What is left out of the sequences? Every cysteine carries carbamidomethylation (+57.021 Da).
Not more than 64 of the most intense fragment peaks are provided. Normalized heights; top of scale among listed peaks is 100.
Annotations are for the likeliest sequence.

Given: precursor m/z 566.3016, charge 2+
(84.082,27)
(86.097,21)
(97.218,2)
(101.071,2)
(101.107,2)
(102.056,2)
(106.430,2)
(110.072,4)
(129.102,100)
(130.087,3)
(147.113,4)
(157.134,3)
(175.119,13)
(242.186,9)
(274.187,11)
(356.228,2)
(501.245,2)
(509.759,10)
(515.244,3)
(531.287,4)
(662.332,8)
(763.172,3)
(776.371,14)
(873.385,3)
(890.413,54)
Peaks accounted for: y1 +R (175.119), y2 +V (274.187), y4 +QE (531.287), y5 +M (662.332), y6 +N (776.371), y7 +N (890.413), y8^2+ +K (509.759), b2 +LK (242.186), b3 +N (356.228), y7-NH3 (873.385), y8-NH3^2+ (501.245), imm K-NH3 (84.082), imm L/I (86.097), imm Q (101.071), imm K (101.107), imm E (102.056)
Match: LKNNMQEVR - 0.99
Modifications: none | Precursor error: +1.8 ppm | Share of listed intensity explained: 60% | Source protein: Glutamine--fructose-6-phosphate aminotransferase [isomerizing] (glmS, Q1DF02) | Residues: 557-565 | Protein's organism: Myxococcus xanthus | Order not shown by the fragments: Q6-E7

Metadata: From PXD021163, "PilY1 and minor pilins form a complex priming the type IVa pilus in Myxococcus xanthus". The sample was obtained from Myxococcus xanthus DK 1622. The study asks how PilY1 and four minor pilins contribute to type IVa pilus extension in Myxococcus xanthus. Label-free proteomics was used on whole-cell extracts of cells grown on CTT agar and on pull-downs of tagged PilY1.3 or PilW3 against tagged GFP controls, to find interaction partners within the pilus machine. Sample details: strain: DK1622 derivative. Proteins were proteolysed with trypsin. Note that the instrument was Q Exactive.